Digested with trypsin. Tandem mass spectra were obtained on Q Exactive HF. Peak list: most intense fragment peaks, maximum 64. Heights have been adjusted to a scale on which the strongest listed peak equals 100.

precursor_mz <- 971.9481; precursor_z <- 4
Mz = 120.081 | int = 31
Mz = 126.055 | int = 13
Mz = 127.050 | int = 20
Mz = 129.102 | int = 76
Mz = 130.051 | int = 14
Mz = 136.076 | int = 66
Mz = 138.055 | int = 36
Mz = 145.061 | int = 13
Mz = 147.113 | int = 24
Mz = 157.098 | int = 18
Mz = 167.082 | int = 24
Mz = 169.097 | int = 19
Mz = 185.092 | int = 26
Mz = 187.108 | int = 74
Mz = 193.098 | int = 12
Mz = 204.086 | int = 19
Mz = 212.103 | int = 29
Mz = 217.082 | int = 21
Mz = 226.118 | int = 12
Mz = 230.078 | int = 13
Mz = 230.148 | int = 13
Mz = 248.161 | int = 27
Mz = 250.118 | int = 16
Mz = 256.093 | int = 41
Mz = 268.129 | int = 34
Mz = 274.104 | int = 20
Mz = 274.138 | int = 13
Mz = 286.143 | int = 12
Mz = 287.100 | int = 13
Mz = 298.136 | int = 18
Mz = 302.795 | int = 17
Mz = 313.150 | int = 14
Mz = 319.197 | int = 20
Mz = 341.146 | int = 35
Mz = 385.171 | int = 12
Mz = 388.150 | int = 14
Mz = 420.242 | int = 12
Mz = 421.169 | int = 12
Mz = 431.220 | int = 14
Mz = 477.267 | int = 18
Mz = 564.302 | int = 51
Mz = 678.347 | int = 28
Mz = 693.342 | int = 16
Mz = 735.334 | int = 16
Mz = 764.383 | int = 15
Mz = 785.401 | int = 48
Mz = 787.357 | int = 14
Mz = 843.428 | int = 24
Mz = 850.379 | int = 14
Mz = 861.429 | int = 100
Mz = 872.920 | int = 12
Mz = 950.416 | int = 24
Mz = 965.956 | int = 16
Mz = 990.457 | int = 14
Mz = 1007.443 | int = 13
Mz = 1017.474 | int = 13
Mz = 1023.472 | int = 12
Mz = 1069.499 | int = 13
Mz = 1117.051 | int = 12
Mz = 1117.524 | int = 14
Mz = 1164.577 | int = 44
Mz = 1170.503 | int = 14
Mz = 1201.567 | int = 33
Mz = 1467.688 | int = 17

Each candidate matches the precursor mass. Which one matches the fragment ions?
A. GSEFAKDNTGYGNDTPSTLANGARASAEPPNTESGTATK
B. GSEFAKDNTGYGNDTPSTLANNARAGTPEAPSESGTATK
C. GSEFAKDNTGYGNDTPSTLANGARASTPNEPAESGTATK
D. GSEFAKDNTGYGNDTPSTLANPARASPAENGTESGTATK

GSEFAKDNTGYGNDTPSTLANGARASTPNEPAESGTATK, labeled C. The matched b and y ions number 16 for A, 16 for B, 21 for C and 16 for D.

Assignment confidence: 99%
Annotation:
y(9)+ 861.429
y(1)-H2O+ 129.102
Imm-Y 136.076
y(6)+ 564.302
y(24)++ 1164.577
b(3)-H2O+ 256.093
int PNE 341.146
y(12)+ 1201.567
Imm-F 120.081
int PN 212.103
y(2)+ 248.161
int PS 185.092
int PS-H2O 167.082
y(9)-H2O+ 843.428
b(9)+ 950.416
y(1)+ 147.113
int SE 217.082
y(3)+ 319.197
b(2)-H2O+ 127.050
b(3)+ 274.104
int PA 169.097
y(5)+ 477.267
int PS-CO 157.098
y(7)+ 693.342
b(7)+ 735.334
y(8)+ 764.383
y(9)++ 431.220
b(11)+ 1170.503
int TPN 313.150
y(10)+ 990.457
int GND 287.100
y(2)-H2O+ 230.148
int DN 230.078
y(6)-NH3++ 274.138
b(10)+ 1007.443
b(2)+ 145.061
int PAES 385.171
y(4)+ 420.242
b(4)+ 421.169
y(18)++ 872.920